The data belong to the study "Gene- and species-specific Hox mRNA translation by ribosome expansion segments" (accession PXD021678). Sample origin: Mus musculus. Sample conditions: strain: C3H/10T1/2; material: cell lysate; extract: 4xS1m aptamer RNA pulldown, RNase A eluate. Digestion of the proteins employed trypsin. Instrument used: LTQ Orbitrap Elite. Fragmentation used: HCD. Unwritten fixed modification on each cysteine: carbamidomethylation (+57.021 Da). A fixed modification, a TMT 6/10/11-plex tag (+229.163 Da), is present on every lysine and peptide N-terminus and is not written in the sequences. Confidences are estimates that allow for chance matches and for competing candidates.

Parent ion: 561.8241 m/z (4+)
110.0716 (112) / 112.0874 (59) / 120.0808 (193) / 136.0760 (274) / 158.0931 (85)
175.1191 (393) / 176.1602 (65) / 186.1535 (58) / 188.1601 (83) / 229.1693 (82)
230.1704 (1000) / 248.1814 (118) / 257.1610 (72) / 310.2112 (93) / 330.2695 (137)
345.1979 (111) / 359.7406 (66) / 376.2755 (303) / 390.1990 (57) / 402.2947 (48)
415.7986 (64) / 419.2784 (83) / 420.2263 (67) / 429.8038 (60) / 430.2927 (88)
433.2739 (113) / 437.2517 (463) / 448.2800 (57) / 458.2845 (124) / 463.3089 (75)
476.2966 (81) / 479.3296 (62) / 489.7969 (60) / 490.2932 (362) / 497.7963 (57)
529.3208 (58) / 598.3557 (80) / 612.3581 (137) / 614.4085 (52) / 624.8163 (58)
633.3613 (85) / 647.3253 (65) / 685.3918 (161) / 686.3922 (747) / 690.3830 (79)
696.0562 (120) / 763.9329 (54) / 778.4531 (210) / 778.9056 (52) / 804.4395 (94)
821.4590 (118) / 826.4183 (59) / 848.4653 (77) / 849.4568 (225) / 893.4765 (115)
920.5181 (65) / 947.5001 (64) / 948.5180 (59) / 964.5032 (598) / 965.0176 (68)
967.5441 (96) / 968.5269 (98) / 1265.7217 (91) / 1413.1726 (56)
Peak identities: R-NH3 immonium 112.0874, F immonium 120.0808, cleaved tag 230.1704, y3 2+ 310.2112, b2 2+ 359.7406, y1 376.2755, b3 2+ 433.2739, y2 463.3089, b4 2+ 490.2932, b6 2+ 612.3581, y9 2+ 633.3613, y10 2+ 690.3830, y5-NH3 804.4395, y5 821.4590, y9 1265.7217
Likeliest peptide: MKFNPFVTSDRSK
ID confidence: 0.99
Modified residues: only the fixed ones
Share of listed intensity explained: 32%
Backbone bonds with an ion: 8 of 12
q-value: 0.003
Protein: Large ribosomal subunit protein uL24 (Rpl26, P61255)
Species: Mus musculus